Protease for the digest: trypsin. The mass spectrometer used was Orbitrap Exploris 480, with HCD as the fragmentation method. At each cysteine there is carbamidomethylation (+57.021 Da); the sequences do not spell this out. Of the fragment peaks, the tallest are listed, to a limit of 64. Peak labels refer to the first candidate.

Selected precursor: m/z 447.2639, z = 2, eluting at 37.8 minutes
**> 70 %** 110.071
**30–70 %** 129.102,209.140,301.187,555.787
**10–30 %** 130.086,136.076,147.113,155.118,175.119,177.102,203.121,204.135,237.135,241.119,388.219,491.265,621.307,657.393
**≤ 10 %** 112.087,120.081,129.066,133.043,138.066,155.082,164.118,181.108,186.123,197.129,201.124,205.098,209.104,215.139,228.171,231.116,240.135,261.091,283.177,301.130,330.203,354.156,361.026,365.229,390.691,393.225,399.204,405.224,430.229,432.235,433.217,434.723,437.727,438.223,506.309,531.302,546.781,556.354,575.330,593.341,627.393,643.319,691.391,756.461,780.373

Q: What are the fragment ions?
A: [(110.07, "H immonium"), (129.10, "y_1-H2O"), (130.09, "y_1-NH3"), (147.11, "y_1"), (155.08, "int. PG"), (186.12, "y_2-H2O"), (201.12, "int. LS"), (204.14, "y_2"), (209.14, "a_2"), (237.14, "b_2"), (283.18, "y_3-H2O"), (301.19, "y_3"), (365.23, "a_4"), (388.22, "y_4"), (393.23, "b_4"), (506.31, "b_5"), (575.33, "b_6-H2O"), (593.34, "b_6"), (657.39, "y_7"), (756.46, "y_8")]

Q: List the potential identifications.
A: HVGVLSPGK
ID confidence: 0.99

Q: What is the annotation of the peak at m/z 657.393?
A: The ion at m/z 657.393 is y_7, corresponding to the last 7 residues (GVLSPGK), charge 1+.

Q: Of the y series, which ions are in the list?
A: y1, y2, y3, y4, y7 and y8.

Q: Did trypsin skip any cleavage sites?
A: The peptide contains none.